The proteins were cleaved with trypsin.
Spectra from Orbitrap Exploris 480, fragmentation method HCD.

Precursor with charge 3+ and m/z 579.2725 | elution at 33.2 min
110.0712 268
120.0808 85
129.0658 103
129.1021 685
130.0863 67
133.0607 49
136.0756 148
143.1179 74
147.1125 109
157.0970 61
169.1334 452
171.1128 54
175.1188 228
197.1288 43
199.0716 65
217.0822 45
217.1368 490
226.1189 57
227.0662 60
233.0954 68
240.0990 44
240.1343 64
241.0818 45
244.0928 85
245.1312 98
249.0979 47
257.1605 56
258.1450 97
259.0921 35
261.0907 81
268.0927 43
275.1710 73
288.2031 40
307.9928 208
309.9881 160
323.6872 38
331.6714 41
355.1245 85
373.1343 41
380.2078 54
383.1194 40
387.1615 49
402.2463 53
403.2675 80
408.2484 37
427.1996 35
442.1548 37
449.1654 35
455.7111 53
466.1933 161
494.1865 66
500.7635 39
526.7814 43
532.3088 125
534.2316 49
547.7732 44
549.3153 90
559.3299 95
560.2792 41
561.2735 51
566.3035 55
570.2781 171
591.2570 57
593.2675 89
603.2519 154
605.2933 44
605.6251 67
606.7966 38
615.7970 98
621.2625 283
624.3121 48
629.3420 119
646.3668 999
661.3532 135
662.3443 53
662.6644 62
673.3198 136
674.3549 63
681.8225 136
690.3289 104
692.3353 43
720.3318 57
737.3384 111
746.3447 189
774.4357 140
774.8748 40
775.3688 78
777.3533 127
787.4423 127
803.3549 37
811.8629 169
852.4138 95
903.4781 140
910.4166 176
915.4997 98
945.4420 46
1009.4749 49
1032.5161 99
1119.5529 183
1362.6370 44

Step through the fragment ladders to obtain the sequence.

The precursor's neutral mass is 1734.796 Da, given m/z 579.2725 and charge 3+.

Start at 19.018 (water plus a proton) and follow the y series from the C-terminus:
y1 147.1125: +128.0947 = K
y2 275.1710: +128.0585 = Q
y3 403.2675: +128.0965 = K
y4 532.3088: +129.0413 = E
y5 661.3532: +129.0444 = E
y6 774.4357: +113.0825 = L/I
y7 903.4781: +129.0424 = E
y8 1032.5161: +129.0380 = E
y9 1119.5529: +87.0368 = S
y11 1362.6370: +243.0841 = a gap consistent with D + Q, or E + N, or G + W
Subtract the last y ion from the whole peptide (MH+): 373.17 = residues not identified by this step

These steps get as far as (373.17 Da)(243.0841 Da)SEELEEKQK, leaving the gaps open. L is written for L/I.

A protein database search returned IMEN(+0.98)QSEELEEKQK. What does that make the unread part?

The gap of 373.17 is IME, calculated 373.167.
The gap of 243.0841 is N(+0.98)Q, calculated 243.086.
The whole peptide comes to 1734.798 Da, against 1734.796 measured.

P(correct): 90%
Runners-up: IMENQ(+0.98)SEELEEKQK (5%)
Assignments (best match): y1 at 147.1125, y2 at 275.1710, y3 at 403.2675, y4 at 532.3088, y5 at 661.3532, y6 at 774.4357, y7 at 903.4781, y8 at 1032.5161, y9 at 1119.5529, y9(2+) at 560.2792, y10(2+) at 624.3121, y11 at 1362.6370, y11(2+) at 681.8225, y12(2+) at 746.3447, y13(2+) at 811.8629, b2 at 245.1312, y1-H2O at 129.1021, y1-NH3 at 130.0863, y2-H2O at 257.1605, y2-NH3 at 258.1450, y10-NH3(2+) at 615.7970, y12-H2O(2+) at 737.3384, y13-NH3(2+) at 803.3549, a2 at 217.1368, internal-EN(+0.98)Q-H2O at 355.1245, internal-EN(+0.98)Q at 373.1343